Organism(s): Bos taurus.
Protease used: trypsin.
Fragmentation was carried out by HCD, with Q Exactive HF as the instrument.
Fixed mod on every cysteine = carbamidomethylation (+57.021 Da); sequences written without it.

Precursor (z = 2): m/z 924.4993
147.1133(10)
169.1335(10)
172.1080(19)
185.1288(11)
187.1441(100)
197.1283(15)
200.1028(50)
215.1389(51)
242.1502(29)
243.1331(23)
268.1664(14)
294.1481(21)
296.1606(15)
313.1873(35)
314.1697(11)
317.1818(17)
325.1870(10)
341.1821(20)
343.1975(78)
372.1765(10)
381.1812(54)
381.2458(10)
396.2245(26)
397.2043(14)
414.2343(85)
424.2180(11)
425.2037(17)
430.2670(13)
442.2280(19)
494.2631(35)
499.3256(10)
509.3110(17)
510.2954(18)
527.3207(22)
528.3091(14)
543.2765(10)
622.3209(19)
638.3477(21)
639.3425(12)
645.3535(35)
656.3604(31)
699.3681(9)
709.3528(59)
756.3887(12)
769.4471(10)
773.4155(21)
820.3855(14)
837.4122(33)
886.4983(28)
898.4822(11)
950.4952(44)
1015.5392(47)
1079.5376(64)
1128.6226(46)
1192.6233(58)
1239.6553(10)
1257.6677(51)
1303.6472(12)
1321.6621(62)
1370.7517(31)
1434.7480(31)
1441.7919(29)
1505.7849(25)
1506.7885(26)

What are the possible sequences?
TLQALEIELQSQLSM[Oxidation]K (very high)

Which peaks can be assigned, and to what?
187.1441 → a2
414.2343 → b4
343.1975 → b3
1079.5376 → y9
1321.6621 → y11
709.3528 → y6
1192.6233 → y10
381.1812 → y3
215.1389 → b2
1257.6677 → y11-CH4SO
200.1028 → internal QA
1015.5392 → y9-CH4SO
1128.6226 → y10-CH4SO
950.4952 → y8
313.1873 → internal LQA
494.2631 → y4
645.3535 → y6-CH4SO
837.4122 → y7
1370.7517 → y12-CH4SO
1434.7480 → y12
656.3604 → b6
1441.7919 → y13-CH4SO
242.1502 → internal LQ
886.4983 → y8-CH4SO
396.2245 → b4-H2O
1506.7885 → y13 13C
1505.7849 → y13
243.1331 → internal LE
527.3207 → b5
773.4155 → y7-CH4SO
294.1481 → y2
638.3477 → b6-H2O
172.1080 → internal QA-CO
622.3209 → y5
442.2280 → internal QALE
510.2954 → b5-NH3
509.3110 → b5-H2O
317.1818 → y3-CH4SO
296.1606 → internal ALE-H2O
197.1283 → b2-H2O
820.3855 → y7-NH3
397.2043 → b4-NH3
430.2670 → y4-CH4SO
1303.6472 → y11-H2O
185.1288 → internal AL
314.1697 → internal ALE
898.4822 → b8
372.1765 → internal EIE
769.4471 → b7
147.1133 → y1
499.3256 → a5
325.1870 → b3-H2O

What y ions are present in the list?
y1, y2, y3, y4, y5, y6, y7, y8, y9, y10, y11, y12 and y13.

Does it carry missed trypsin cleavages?
None were missed.

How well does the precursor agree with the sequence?
Against the calculated m/z of 924.4928, the error is +7.0 ppm.